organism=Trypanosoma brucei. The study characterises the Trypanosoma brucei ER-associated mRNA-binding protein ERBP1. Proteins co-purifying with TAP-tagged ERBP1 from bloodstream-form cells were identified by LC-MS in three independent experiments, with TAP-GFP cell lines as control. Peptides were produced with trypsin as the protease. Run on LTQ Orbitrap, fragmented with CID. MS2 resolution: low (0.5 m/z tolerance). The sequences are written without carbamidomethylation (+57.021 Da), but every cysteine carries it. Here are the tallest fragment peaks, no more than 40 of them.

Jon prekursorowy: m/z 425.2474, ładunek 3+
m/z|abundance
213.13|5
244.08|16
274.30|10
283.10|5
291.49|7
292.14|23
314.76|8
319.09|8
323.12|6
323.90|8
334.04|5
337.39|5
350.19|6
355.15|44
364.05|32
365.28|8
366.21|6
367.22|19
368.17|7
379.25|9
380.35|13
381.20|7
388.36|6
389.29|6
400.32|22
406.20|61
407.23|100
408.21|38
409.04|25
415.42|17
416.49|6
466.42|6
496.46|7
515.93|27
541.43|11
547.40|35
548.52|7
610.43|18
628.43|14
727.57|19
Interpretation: RGVDISVFGVPK (confident)
Elemental formula: C58H96N16O16
Calculated monoisotopic mass: 1272.7190 Da
Precursor error: +1.1 ppm
Explained intensity: 35%
Backbone bonds with an ion: 6 of 11
Organism: Trypanosoma brucei
Precursor neutral mass: 1272.720 Da
Order taken from the database: R1-I5, P11-K12
Marked peaks:
y5+ 547.40
b7++ 364.05
b10++ 515.93
y4+ 400.32
y7++ 367.22
b7+ 727.57
b6-H2O+ 610.43
b6+ 628.43
b5+ 541.43
y5++ 274.30
y6++ 323.90
b6++ 314.76
y5+ iso1 548.52
b9++ 466.42